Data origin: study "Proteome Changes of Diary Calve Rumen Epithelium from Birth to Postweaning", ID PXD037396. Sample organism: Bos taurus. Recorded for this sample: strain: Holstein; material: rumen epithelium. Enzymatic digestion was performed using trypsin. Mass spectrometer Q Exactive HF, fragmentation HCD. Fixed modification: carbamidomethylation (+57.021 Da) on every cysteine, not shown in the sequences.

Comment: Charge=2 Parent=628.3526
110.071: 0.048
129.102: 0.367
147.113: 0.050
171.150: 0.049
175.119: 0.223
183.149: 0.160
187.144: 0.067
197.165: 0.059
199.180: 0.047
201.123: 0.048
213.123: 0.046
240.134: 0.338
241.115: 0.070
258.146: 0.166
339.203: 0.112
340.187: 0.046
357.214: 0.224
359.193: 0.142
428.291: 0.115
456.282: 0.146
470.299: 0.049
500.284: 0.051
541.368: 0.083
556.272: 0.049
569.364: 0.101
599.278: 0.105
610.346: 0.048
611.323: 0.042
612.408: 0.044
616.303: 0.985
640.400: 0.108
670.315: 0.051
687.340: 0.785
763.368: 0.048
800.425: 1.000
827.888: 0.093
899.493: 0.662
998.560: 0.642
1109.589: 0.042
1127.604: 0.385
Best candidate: KEVVLAPGASER
Reliability: 0.99
Other contenders: nothing close
Monoisotopic mass: 1254.6932 Da
Matched intensity: 80%
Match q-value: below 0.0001
Protein: Protein-glutamine gamma-glutamyltransferase K (TGM1, F1MBB7)
Precursor neutral mass: 1254.691 Da
Fragment annotation: 175.119 (y1) | 240.134 (b2-H2O) | 241.115 (b2-NH3) | 258.146 (b2) | 339.203 (b3-H2O) | 340.187 (b3-NH3) | 357.214 (b3) | 456.282 (b4) | 541.368 (a5) | 569.364 (b5) | 599.278 (y6-NH3) | 612.408 (a6) | 616.303 (y6) | 640.400 (b6) | 670.315 (y7-NH3) | 687.340 (y7) | 800.425 (y8) | 899.493 (y9) | 998.560 (y10) | 1109.589 (y11-H2O) | 1127.604 (y11)